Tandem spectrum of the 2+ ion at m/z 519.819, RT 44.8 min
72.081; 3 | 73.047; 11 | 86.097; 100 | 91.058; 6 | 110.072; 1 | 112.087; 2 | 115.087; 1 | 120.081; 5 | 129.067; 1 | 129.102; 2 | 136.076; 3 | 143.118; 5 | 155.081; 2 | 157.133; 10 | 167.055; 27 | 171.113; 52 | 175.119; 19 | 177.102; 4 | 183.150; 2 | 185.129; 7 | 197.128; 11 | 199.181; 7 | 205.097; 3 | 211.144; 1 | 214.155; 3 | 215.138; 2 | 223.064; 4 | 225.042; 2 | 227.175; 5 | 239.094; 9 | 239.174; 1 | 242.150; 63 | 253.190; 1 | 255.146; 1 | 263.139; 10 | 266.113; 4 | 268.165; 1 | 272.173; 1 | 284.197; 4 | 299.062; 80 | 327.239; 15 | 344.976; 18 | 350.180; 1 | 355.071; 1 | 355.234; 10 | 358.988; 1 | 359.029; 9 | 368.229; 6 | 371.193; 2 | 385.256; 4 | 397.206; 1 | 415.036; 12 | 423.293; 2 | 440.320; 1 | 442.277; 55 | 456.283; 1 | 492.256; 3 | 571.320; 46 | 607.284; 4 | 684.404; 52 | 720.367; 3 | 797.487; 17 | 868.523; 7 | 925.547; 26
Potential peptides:
1) LGALLEGPLR (prob. 99%)
Formula: C47H83N13O13
Theoretical neutral mass: 1037.6233 Da
Matched intensity: 67%
Bonds covered: 8 of 9
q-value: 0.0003
Neutral mass: 1037.623 Da
Order not shown by the fragments: P8-L9
Labelled peaks: y1 at 175.119, y3 at 385.256, y4 at 442.277, y5 at 571.320, y6 at 684.404, y7 at 797.487, y8 at 868.523, y9 at 925.547, b2 at 171.113, b3 at 242.150, b4 at 355.234, y3-NH3 at 368.229, a2 at 143.118, a3 at 214.155, a4 at 327.239, int GA at 129.067, int GP at 155.081, int AL-CO at 157.133, int PL-CO at 183.150, int AL at 185.129, int LL-CO at 199.181, int PL at 211.144, int LL at 227.175, int GPL at 268.165, int LEGP at 397.206, immonium L/I at 86.097, immonium R-NH3 at 112.087

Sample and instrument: The sample analysed here came from Canis lupus familiaris. The sample: strain: adipose-derived mesenchymal stem cells; material: secretome (conditioned culture medium); health: healthy donor; medium: serum-free DMEM low glucose, 48 h; extract: TCA/deoxycholate protein precipitation, trypsin digest. enzyme=trypsin. Source instrument: Q Exactive Plus.